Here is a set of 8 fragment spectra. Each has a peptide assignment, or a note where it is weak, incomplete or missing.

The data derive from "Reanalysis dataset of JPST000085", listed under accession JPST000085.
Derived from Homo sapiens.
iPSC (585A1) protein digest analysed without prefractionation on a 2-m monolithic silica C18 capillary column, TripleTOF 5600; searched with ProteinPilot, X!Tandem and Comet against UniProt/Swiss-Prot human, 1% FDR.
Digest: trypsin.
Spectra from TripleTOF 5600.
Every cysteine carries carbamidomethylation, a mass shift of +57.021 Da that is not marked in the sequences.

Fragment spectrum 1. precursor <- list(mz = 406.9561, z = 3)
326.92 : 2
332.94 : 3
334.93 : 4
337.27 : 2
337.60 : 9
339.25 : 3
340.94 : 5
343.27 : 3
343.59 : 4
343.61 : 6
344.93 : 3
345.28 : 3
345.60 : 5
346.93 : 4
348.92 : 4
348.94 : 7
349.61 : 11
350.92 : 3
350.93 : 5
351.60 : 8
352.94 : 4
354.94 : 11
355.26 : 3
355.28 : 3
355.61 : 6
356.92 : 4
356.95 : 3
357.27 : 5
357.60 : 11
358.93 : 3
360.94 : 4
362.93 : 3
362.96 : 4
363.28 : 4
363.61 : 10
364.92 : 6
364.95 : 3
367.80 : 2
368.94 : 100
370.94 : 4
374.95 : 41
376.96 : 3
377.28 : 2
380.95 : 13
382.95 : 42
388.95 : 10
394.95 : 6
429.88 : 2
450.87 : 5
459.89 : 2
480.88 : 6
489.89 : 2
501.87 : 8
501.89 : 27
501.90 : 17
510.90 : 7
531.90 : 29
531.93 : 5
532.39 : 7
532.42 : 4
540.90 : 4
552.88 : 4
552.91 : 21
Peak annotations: nothing assigned
Rank 1: unassigned
Measured neutral mass: 1217.846 Da

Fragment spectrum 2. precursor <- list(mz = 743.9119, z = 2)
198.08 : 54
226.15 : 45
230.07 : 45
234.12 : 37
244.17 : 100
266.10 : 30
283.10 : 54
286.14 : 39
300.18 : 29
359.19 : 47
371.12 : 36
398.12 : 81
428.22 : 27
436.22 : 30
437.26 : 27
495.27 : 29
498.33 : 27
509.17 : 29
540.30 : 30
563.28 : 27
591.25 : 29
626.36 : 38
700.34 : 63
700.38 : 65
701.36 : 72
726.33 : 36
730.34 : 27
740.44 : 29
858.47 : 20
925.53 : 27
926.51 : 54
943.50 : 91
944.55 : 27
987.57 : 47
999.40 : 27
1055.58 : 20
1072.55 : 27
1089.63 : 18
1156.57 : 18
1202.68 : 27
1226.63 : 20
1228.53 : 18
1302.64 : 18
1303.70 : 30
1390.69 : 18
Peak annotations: nothing assigned
Rank 1: no peptide assigned
Measured neutral mass: 1485.809 Da

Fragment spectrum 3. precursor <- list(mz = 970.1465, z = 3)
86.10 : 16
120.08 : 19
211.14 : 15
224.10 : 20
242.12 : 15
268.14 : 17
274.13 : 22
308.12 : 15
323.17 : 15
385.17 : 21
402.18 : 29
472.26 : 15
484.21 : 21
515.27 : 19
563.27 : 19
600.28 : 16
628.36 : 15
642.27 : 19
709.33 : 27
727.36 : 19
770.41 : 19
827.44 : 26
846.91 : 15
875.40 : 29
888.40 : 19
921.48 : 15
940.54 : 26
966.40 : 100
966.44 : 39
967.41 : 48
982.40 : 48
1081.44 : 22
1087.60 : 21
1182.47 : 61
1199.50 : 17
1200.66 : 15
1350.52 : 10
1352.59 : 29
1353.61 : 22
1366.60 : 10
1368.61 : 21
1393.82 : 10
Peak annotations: nothing assigned
Rank 1: no peptide assigned
Measured neutral mass: 2907.418 Da

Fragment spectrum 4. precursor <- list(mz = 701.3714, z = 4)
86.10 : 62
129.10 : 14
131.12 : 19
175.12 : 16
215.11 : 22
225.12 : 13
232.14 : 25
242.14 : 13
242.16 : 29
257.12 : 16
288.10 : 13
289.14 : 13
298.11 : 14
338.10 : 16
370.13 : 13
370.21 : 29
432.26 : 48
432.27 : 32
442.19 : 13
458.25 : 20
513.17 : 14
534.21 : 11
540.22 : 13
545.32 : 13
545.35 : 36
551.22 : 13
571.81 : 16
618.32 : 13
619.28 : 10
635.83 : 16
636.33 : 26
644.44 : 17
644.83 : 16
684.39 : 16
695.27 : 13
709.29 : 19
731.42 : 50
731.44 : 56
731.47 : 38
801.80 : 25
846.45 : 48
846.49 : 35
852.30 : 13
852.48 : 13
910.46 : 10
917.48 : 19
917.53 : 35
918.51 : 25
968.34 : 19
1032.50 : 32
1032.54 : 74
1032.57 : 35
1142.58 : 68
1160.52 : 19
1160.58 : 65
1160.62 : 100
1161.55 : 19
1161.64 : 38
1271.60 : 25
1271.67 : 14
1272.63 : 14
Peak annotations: nothing assigned
Rank 1: not identified
Measured neutral mass: 2801.456 Da

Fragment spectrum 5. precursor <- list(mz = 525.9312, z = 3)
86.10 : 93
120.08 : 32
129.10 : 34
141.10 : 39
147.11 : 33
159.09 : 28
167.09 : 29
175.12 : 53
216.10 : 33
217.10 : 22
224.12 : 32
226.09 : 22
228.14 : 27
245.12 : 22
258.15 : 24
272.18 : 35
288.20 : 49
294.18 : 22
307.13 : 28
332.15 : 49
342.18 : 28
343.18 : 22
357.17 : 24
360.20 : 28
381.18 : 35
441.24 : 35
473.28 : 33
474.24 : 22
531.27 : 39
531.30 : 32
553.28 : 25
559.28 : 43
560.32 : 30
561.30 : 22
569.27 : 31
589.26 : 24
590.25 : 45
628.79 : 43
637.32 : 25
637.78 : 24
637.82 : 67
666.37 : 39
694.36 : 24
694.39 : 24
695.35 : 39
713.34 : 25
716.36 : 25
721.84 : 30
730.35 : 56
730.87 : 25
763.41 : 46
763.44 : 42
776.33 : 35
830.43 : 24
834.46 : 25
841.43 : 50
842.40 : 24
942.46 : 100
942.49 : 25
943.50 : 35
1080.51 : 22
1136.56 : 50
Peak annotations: nothing assigned
Rank 1: none found
Measured neutral mass: 1574.772 Da

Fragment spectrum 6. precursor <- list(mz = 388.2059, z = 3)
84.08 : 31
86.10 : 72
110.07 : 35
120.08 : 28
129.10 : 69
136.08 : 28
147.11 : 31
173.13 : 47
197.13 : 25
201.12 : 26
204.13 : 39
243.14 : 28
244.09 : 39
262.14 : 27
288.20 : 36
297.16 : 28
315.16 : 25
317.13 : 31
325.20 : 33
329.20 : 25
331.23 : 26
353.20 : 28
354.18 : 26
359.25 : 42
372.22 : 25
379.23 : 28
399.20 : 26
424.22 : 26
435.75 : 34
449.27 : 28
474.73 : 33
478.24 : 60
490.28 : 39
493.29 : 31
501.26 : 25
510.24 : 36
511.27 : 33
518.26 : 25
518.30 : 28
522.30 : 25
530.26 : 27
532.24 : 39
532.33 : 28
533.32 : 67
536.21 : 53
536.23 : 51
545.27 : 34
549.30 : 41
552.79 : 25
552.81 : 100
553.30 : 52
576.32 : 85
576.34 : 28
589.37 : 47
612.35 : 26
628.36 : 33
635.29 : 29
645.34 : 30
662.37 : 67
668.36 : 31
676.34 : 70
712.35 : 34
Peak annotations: nothing assigned
Rank 1: unknown
Measured neutral mass: 1161.596 Da

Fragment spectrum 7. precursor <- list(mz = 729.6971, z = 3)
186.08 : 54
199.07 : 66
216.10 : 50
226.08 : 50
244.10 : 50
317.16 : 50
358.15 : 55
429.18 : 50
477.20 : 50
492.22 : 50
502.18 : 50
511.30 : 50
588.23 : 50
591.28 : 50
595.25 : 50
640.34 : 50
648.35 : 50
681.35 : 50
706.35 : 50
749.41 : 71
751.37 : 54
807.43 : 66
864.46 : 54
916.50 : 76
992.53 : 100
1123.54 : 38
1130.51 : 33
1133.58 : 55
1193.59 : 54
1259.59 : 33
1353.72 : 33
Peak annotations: nothing assigned
Rank 1: unidentified
Measured neutral mass: 2186.069 Da

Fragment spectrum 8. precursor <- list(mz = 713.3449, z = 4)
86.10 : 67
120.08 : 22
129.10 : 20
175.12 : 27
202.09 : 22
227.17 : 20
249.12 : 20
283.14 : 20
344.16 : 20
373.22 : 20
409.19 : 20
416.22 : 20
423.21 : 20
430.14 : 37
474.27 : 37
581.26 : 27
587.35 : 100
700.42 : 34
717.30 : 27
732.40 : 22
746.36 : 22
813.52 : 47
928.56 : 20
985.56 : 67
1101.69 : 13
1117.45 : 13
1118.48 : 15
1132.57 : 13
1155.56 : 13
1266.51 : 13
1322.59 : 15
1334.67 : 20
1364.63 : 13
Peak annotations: nothing assigned
Rank 1: no peptide assigned
Measured neutral mass: 2849.350 Da